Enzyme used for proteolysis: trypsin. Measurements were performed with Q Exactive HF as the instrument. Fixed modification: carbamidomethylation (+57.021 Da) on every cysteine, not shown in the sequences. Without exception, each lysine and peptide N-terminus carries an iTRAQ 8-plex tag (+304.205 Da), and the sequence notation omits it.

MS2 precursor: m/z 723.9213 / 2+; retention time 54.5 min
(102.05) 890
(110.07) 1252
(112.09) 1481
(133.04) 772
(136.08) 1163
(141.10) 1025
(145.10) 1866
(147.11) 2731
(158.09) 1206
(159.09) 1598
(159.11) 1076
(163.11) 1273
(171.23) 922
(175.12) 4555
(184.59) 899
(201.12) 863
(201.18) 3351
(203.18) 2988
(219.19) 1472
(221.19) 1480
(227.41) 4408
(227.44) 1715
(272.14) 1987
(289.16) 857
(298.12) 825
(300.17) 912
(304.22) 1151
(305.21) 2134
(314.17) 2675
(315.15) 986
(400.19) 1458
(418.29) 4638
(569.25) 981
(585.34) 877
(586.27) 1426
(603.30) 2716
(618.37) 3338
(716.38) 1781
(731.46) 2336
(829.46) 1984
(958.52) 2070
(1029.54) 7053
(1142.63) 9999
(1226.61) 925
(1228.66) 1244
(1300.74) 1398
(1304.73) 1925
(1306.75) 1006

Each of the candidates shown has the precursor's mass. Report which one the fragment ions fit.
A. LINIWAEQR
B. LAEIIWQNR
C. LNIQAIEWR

Best fit: B
The b and y ions that match come to 3 for A, 10 for B and 3 for C.

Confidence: secure
Marked peaks:
1029.54	y_8
418.29	b_1
175.12	y_1
618.37	b_3
603.30	y_4
314.17	internal AEI
731.46	b_4
305.21	tag ion
958.52	y_7
272.14	y_2-NH3
829.46	y_6
716.38	y_5
159.09	imm. W
112.09	imm. R-NH3
400.19	y_3-NH3
586.27	y_4-NH3
158.09	y_1-NH3
102.05	imm. E
289.16	y_2